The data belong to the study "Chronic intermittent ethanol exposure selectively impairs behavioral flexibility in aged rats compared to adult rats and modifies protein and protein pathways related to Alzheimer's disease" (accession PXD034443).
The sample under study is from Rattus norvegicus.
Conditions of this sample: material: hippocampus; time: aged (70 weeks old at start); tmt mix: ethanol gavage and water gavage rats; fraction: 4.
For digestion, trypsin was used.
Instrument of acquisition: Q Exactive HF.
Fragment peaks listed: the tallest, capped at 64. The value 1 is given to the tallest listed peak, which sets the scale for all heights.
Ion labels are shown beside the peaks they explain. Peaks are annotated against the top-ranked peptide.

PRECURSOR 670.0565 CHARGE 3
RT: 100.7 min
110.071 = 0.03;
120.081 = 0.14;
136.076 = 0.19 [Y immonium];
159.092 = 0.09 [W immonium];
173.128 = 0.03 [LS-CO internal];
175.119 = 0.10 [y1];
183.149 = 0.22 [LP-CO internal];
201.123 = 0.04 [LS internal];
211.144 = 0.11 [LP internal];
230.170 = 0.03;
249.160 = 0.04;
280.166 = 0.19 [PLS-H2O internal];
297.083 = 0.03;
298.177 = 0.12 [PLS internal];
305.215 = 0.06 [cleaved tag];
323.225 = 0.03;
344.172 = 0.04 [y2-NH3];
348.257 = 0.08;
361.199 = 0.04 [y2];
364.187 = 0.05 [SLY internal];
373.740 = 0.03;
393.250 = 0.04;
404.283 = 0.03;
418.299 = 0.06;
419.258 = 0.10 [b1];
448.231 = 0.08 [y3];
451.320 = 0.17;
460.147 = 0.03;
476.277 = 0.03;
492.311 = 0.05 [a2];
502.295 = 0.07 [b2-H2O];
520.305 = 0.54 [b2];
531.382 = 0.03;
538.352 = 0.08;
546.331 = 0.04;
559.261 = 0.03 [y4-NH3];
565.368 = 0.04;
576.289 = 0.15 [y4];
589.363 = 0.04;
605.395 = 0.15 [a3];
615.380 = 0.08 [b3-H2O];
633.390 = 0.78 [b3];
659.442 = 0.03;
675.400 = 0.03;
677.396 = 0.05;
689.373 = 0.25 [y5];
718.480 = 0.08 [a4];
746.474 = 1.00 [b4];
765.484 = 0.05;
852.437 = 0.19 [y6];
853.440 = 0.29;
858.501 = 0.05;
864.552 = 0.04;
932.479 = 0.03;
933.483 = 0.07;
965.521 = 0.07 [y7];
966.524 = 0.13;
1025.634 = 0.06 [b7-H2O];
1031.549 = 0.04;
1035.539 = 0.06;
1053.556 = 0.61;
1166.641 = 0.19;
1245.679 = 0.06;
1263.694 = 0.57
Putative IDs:
1) (tmtpro)-NTLLPLSLYIQSWR (prob. 0.99)
Theoretical neutral mass: 2007.1478 Da
Precursor mass error: -0.1 ppm
Intensity explained: 60%
Protein match: NADH dehydrogenase (ubiquinone) complex I, assembly factor 6 (Ndufaf6, D3ZN43)
Position in protein: 317-330
Protein's organism: Rattus norvegicus
Measured neutral mass: 2007.148 Da
Order taken from the database: P5-S7